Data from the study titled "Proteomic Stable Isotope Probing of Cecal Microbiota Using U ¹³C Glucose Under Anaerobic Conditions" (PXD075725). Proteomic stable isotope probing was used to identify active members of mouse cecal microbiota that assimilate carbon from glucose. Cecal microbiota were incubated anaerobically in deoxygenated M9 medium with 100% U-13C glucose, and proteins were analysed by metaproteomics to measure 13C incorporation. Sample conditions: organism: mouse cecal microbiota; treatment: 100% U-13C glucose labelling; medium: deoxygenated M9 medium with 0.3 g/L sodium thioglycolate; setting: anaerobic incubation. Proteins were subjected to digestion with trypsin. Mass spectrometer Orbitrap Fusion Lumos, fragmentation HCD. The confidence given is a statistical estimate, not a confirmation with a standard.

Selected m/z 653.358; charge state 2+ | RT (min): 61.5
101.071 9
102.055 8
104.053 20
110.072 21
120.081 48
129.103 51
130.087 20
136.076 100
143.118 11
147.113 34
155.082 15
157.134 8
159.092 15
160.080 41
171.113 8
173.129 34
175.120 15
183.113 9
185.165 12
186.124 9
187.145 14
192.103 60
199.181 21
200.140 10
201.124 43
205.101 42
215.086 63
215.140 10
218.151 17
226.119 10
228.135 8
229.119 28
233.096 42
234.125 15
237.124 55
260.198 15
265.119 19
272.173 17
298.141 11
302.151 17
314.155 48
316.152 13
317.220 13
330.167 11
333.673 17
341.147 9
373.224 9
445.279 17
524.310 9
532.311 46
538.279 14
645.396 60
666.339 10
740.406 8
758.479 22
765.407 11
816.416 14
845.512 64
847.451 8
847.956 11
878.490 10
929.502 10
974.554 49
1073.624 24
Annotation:
102.055  imm E
104.053  imm M
129.103  y1-H2O
130.087  y1-NH3
143.118  internal AV-CO
147.113  y1
171.113  internal AV
200.140  y2-H2O
201.124  y2-NH3
205.101  a2
215.086  b2-H2O
218.151  y2
228.135  internal GAV
229.119  internal VE
233.096  b2
298.141  internal VES-H2O
314.155  b3-H2O
316.152  internal VES
317.220  y3
330.167  internal TVE
445.279  y5
532.311  y6
645.396  y7
758.479  y8
845.512  y9
974.554  y10
1073.624  y11
Assignment: MTVESIISGAVAK (prob. 99%)
Elemental formula: C56H100N14O19S
Intensity explained: 52%
Backbone bonds with an ion: 10 of 12